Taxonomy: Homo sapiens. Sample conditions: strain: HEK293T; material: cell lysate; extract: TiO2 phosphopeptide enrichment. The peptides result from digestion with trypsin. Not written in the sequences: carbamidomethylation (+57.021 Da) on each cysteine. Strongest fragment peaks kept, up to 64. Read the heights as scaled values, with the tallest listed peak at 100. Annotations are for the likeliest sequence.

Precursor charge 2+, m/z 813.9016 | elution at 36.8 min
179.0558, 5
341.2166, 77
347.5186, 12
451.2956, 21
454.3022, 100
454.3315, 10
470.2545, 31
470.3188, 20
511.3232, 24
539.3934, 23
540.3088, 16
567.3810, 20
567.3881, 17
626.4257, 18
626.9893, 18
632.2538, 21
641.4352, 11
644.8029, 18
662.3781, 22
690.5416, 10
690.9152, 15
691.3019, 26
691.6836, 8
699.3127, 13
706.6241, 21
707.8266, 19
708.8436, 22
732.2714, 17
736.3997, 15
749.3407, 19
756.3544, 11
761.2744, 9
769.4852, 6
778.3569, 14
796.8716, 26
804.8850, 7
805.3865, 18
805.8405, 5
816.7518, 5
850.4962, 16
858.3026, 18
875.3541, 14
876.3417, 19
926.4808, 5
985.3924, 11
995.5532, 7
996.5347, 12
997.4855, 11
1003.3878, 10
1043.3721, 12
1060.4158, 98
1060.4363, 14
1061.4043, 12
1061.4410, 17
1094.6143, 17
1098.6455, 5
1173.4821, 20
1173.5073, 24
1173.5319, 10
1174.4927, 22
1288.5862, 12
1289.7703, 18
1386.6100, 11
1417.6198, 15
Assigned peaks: 632.2538 -> y4 | 761.2744 -> y5 | 1003.3878 -> y7 | 1060.4158 -> y8 | 1173.4821 -> y9 | 707.8266 -> y11^2 | 341.2166 -> b3 | 454.3022 -> b4 | 567.3881 -> b5 | 995.5532 -> b9 | 1094.6143 -> b10 | 858.3026 -> y6-NH3 | 985.3924 -> y7-H2O | 1043.3721 -> y8-NH3 | 699.3127 -> y11-NH3^2 | 539.3934 -> a5 | 804.8850 -> prec-H2O^2 | 805.3865 -> prec-NH3^2 | 1174.4927 -> y9 isotope
Proposed peptide: IVQLLGQNEVDY[+79.9663]R [near certain]
Modified residues: phosphorylation on Y12
Calculated mass: 1625.7814 Da
Matched intensity: 43%
Protein: Uridine-cytidine kinase 2 (UCK2, Q9BZX2)
Observed mass: 1625.789 Da
Stretches of unproven order: I1-V2, Q7-N8, D11-R13